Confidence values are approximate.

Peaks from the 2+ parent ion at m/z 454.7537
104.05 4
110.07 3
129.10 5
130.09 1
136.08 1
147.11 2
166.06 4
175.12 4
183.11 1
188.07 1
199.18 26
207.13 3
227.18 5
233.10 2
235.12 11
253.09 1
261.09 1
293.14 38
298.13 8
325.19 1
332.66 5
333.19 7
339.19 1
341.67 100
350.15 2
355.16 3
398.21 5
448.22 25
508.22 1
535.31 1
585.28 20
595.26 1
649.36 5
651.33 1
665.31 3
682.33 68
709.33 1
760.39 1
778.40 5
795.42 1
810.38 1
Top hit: LLPHDSAR (very strong)
PTMs: none; Precursor error: +5.8 ppm; Bond coverage: 6 of 7; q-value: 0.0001; Precursor neutral mass: 907.493 Da
Fragment ions:
ion	m/z
y1+	175.12
y3+	333.19
y4+	448.22
y5+	585.28
y5++	293.14
y6+	682.33
y6++	341.67
y7+	795.42
y7++	398.21
b2+	227.18
y6-NH3+	665.31
y6-H2O++	332.66
a2+	199.18
internal PH-CO	207.13
internal PH	235.12
internal HD	253.09
internal PHD	350.15
internal PHDSA	508.22
H immonium	110.07

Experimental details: Species listed for the study: Nitratidesulfovibrio vulgaris str. Hildenborough and Methanococcus maripaludis S2. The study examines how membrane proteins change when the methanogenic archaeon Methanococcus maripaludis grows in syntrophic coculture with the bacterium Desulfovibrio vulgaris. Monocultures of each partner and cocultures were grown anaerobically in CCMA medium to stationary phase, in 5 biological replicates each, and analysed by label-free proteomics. Conditions of this sample: material: whole cells; medium: CCMA medium, anaerobic, 37 °C; time: stationary phase. Digestion enzyme: trypsin. The spectra come from Orbitrap Exploris 480, and fragmentation was by HCD.